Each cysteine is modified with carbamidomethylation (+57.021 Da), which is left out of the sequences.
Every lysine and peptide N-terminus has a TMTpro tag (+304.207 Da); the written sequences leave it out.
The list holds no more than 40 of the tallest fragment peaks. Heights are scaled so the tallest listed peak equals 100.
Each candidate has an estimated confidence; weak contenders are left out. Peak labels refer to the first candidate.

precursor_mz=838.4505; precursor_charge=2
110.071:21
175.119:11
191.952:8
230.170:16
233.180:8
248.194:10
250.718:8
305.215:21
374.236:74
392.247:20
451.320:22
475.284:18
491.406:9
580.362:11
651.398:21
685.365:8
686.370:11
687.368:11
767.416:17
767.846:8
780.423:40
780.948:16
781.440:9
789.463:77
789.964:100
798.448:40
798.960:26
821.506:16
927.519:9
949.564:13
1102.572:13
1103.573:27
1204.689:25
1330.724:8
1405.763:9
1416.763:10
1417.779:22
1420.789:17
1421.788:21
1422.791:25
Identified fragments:
451.320  y1
580.362  y2
651.398  y3
821.506  y5
949.564  y7
475.284  y7^2
1204.689  y10
927.519  b8-H3PO4
789.463  precursor-H3PO4^2
305.215  whole tag
789.964  precursor-H3PO4^2 13C
Candidates, best first:
* S[Phospho]PGTGAGLAEK	0.98
Formula: C57[13C]14H121N14[15N]4O25P
Calculated mass: 1674.8839 Da
Matched intensity: 39%
Bonds covered: 6 of 10
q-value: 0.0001
Protein match: Gap junction beta-1 protein (Gjb1, P28230)
Order taken from the database: P2-T4, G5-A6, G7-L8

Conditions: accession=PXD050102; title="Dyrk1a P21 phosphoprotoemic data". The sample was obtained from Mus musculus. Conditions of this sample: material: whole brain; time: postnatal day 21; extract: phosphopeptide immunoaffinity enrichment. The protease here was trypsin. Tandem mass spectra were obtained on Orbitrap Fusion by means of HCD fragmentation.